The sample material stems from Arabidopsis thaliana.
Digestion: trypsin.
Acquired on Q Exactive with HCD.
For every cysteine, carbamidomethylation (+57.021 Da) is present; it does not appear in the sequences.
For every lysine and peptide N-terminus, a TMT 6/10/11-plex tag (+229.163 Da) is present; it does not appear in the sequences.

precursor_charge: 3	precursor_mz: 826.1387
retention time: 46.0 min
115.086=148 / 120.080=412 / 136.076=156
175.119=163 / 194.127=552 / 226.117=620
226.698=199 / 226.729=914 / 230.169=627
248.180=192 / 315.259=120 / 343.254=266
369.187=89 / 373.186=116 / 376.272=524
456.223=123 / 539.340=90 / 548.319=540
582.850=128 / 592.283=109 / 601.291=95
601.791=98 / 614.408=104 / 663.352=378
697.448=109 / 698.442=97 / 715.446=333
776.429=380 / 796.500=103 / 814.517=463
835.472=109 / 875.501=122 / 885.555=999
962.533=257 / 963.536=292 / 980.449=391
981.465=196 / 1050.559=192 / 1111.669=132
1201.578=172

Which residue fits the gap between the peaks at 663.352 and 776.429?
Delta = 113.077; match: leucine or isoleucine (L/I) (residue mass 113.084).

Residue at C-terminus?
K (lysine).

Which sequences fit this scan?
{"LTLGTVAPQFTGVSVIDGDK": 0.99}

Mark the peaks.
{"y1": 376.272, "y3": 548.319, "y4": 663.352, "y5": 776.429, "y6": 875.501, "y7": 962.533, "b1": 343.254, "b4": 614.408, "b5": 715.446, "b6": 814.517, "b7": 885.555, "b5-18": 697.448, "b6-18": 796.500, "a1": 315.259, "int(PQ)": 226.117, "int(PQF)": 373.186, "Imm-F": 120.080, "tag ion": 230.169, "b5-18 isotope": 698.442, "y7 isotope": 963.536}

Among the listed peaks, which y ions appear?
y1, y3, y4, y5, y6 and y7.

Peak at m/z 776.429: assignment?
Identity of m/z 776.429: y5 - the last 5 residues (IDGDK), charge 1+.

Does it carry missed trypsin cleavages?
Missed cleavages: none.

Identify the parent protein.
Synaptotagmin-5 (SYT5, Q8L706), residues 117 to 136 (other genes whose proteins hold it: 2).